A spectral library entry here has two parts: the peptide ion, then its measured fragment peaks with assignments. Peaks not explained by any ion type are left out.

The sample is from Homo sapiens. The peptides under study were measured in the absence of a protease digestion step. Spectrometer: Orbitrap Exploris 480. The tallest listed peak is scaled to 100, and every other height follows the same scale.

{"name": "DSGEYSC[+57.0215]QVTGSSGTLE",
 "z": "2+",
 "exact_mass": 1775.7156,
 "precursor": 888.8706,
 "peak_list": [[101.07, 20, "imm. Q"], [102.06, 27, "imm. E"], [130.05, 45, "y1-H2O"], [131.08, 58, "int. TG-CO"], [148.06, 84, "y1"], [159.08, 23, "int. TG"], [261.15, 100, "y2"], [389.13, 45, "b4"], [506.25, 26, "y5"], [552.20, 27, "b5"], [650.30, 27, "y7"], [733.34, 20, "y8-H2O"], [751.35, 75, "y8"], [927.32, 28, "b8"], [1026.39, 68, "b9"], [1127.45, 25, "b10"], [1498.59, 22, "b15-H2O"]]}
Match confidence: 0.99

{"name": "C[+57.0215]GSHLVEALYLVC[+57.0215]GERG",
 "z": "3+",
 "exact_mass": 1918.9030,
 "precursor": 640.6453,
 "peak_list": [[102.06, 4, "imm. E"], [133.04, 6, "a1"], [136.08, 93, "imm. Y"], [185.16, 7, "int. LV-CO"], [213.16, 4, "int. LV"], [232.14, 6, "y2"], [249.16, 9, "int. LY-CO"], [277.16, 10, "int. LY"], [289.62, 7, "y5^2"], [339.16, 10, "y6^2"], [392.18, 7, "b7^2"], [395.70, 3, "y7^2"], [418.21, 29, "y4"], [427.70, 23, "b8^2"], [484.24, 16, "b9^2"], [555.24, 8, "b5"], [561.21, 5, "y5-NH3"], [565.77, 14, "b10^2"], [578.24, 100, "y5"], [622.32, 4, "b11^2"], [654.30, 8, "b6"], [677.31, 92, "y6"], [783.35, 11, "b7"], [790.39, 53, "y7"], [854.38, 57, "b8"], [939.48, 6, "a9"], [953.45, 32, "y8"], [967.47, 70, "b9"], [1130.53, 37, "b10"], [1243.62, 9, "b11"]]}
Match confidence: 0.99

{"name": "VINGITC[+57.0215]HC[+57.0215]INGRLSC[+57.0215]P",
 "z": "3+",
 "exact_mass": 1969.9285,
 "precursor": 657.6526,
 "peak_list": [[116.07, 10, "y1"], [133.04, 7, "imm. C(cam)"], [185.17, 74, "a2"], [213.16, 22, "b2"], [285.16, 6, "int. ING"], [607.28, 6, "y10^2"], [687.29, 5, "y11^2"], [689.34, 5, "y6"], [737.82, 19, "y12^2"], [794.37, 6, "y13^2"], [803.39, 11, "y7"], [813.87, 6, "y14-H2O^2"], [814.36, 6, "y14-NH3^2"], [822.87, 27, "y14^2"], [871.39, 20, "y15-NH3^2"], [879.90, 100, "y15^2"], [916.47, 6, "y8"], [927.93, 6, "y16-NH3^2"], [936.44, 12, "y16^2"], [1076.50, 11, "y9"], [1213.56, 6, "y10"]]}
Match confidence: 0.99

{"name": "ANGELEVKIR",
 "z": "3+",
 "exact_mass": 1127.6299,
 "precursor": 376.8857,
 "peak_list": [[102.06, 13, "imm. E"], [159.08, 12, "int. GE-CO"], [169.06, 22, "b2-NH3"], [172.07, 12, "int. NG"], [175.12, 22, "y1"], [186.09, 21, "b2"], [187.07, 18, "int. GE"], [243.14, 12, "int. EL"], [258.19, 16, "y4^2"], [270.19, 22, "y2-H2O"], [288.20, 24, "y2"], [301.12, 10, "int. NGE"], [313.70, 14, "y5-H2O^2"], [379.25, 57, "y6^2"], [416.30, 32, "y3"], [434.77, 19, "y7-H2O^2"], [443.77, 9, "y7^2"], [472.28, 76, "y8^2"], [515.37, 54, "y4"], [520.79, 100, "y9-NH3^2"], [529.30, 35, "y9^2"], [644.41, 58, "y5"], [757.50, 39, "y6"]]}
Match confidence: 0.99